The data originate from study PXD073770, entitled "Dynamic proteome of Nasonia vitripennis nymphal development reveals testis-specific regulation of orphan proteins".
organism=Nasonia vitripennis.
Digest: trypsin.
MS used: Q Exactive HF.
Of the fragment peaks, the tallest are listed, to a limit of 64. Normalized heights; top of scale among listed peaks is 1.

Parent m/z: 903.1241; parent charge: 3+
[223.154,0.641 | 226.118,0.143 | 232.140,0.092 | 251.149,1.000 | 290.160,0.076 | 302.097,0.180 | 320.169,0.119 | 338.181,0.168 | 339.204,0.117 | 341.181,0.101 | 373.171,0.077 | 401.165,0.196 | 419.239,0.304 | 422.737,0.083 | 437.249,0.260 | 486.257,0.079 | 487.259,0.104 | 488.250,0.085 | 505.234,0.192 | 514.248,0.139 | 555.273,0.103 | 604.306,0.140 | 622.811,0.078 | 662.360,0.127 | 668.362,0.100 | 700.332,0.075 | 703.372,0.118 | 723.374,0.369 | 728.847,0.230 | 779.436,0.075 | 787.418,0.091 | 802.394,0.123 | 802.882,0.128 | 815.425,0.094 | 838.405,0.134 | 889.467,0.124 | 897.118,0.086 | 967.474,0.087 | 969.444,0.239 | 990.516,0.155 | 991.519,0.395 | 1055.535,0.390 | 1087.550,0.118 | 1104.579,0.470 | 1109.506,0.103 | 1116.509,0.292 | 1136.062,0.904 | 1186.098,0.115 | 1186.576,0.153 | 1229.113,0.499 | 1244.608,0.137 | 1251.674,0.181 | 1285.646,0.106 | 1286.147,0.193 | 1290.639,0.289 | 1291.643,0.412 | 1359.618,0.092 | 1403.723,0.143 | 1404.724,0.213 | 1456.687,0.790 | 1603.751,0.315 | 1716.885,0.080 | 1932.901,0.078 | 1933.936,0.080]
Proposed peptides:
  HLSVPQLSEIFPDKFMDSQVFSR: 99%
Modified residues: none
Formula: C123H187N31O36S
Calculated mass: 2706.3476 Da
Precursor error: +1.1 ppm
Explained intensity: 66%
Protein: Tyrosinase copper-binding domain-containing protein (100116823, A0A7M6UVN2)
Location: 138-160
Measured neutral mass: 2706.350 Da
Fragment ions:
ion	m/z
b2	251.149
y19²⁺	1136.062
y12	1456.687
a2	223.154
y21²⁺	1229.113
b9	991.519
y6	723.374
y13	1603.751
b4-H2O	419.239
y9	1116.509
b4	437.249
y8	969.444
y12²⁺	728.847
y22²⁺ M+1	1286.147
b11	1251.674
b3	338.181
int. PQ	226.118
y10	1244.608
y7	838.405
b6	662.360
y13²⁺	802.394
b3-H2O	320.169
int. PQL	339.204
y22²⁺	1285.646
b9-H2O²⁺	487.259
int. PQLSE	555.273
int. PDK	341.181
int. PQLSEI	668.362
y11	1359.618
b14-H2O²⁺	787.418
precursor-H2O³⁺	897.118
int. FPDK	488.250
b8-H2O²⁺	422.737
y10²⁺	622.811
y16	1932.901